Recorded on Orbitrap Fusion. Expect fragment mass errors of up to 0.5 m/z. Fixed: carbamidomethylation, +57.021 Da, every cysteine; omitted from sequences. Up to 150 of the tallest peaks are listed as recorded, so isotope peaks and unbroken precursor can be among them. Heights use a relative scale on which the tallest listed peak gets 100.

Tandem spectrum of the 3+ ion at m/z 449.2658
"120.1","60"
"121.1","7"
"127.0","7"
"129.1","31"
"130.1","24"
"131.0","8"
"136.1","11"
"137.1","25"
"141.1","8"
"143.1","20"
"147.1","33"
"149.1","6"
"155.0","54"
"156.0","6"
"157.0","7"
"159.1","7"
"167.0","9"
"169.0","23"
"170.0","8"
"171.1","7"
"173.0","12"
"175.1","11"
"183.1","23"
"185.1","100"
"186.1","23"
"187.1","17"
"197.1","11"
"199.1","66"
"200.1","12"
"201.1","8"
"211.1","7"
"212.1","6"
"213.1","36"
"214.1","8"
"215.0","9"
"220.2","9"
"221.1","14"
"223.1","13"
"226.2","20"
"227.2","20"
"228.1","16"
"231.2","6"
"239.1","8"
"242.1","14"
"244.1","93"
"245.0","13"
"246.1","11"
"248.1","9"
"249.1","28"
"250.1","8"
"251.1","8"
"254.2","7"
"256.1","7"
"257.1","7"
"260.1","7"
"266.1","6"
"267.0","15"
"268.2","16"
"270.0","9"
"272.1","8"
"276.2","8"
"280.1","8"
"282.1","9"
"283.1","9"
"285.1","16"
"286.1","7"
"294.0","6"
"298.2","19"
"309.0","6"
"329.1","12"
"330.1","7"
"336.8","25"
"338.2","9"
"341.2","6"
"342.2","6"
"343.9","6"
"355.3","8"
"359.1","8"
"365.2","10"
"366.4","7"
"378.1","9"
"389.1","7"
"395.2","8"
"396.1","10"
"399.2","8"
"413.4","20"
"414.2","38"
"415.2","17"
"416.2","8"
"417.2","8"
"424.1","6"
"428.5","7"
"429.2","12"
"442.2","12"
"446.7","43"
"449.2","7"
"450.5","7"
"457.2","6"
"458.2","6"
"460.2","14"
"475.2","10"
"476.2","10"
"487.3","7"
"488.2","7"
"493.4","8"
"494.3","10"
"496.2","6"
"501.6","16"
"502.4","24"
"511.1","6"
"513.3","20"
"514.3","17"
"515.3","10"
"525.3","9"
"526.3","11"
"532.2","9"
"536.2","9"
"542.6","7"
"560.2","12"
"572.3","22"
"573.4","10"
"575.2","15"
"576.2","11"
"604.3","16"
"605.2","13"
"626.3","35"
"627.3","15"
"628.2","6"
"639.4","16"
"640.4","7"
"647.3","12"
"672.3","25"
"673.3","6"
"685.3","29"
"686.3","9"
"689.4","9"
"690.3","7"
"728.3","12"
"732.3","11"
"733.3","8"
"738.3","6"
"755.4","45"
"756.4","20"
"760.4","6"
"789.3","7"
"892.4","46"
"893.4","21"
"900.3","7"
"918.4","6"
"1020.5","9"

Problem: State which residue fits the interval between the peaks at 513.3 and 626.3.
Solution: gap=113.0; residue=leucine or isoleucine (L/I); residue mass=113.1

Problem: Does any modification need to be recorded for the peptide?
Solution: Yes. What should be reported: a heavy SILAC label on R11.

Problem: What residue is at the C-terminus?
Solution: Arginine, i.e. R.

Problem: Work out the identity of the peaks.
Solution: y1+ 185.1, a2+ 199.1, y7+ 892.4, y6+ 755.4, y7++ 446.7, y5+ 626.3, y7+ isotope 893.4, b2+ 227.2, y4+ 513.3, y6+ isotope 756.4, y2+ or a3+ 298.2, y5+ isotope 627.3, y9++ 560.2, y8+ 1020.5, y6++ 378.1, y3+ 399.2

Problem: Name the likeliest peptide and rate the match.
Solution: LLVQHEINTLR[Label:13C(6)15N(4)] [very strong]

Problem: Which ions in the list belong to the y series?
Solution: y1, y3, y4, y5, y6, y7, y8 and y9.